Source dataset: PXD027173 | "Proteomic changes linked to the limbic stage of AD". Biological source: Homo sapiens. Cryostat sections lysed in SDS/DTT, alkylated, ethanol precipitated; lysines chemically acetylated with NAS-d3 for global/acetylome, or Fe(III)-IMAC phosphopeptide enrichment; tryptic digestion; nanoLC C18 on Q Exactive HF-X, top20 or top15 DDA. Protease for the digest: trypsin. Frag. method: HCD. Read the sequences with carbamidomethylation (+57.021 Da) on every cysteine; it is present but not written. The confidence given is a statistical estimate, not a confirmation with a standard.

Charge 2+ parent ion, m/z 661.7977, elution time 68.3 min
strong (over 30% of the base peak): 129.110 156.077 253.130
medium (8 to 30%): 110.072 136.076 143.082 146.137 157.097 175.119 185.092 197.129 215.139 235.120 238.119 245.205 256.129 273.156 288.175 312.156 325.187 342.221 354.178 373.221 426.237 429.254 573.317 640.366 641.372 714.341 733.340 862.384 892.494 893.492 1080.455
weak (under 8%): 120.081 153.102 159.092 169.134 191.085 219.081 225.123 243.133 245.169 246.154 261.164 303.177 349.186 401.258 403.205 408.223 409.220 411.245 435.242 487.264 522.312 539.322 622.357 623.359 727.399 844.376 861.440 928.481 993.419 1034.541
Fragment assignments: y1 = 175.119, y3 = 403.205, y5 = 573.317, y6 = 733.340, y7 = 862.384, y8 = 993.419, y9 = 1080.455, b2 = 243.133, y7-H2O = 844.376, b2-H2O = 225.123, b3-H2O = 312.156, a2 = 215.139
Ranking:
  ELSMECGLNNR (0.99)
Mods: only the fixed ones
Chemical formula: C51H87N17O20S2
Precursor mass error: +4.1 ppm
Bonds covered: 7 of 10
Source protein: Tuberin (TSC2, P49815)